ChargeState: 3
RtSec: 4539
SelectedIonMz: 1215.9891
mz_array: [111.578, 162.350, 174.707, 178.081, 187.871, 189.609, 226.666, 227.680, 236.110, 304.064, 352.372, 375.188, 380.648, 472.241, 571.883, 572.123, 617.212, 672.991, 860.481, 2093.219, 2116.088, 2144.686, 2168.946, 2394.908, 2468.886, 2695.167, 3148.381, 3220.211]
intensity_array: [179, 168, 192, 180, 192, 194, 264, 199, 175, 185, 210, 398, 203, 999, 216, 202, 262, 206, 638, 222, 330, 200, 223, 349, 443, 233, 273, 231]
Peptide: [TMTpro]-ASPATQPPPLLPPSATGPDATVGGPAPTPLLPPSAT
Confidence: 60%
Measured neutral mass: 3644.945 Da
Ion assignments: 375.188 y4, 472.241 y5 +P, 860.481 b6

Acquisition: Source species: Homo sapiens. Sample conditions: strain: LNCaP; material: nuclear lysate. Enzyme: trypsin. MS2 spectra: HCD, acquired on Orbitrap Exploris 480.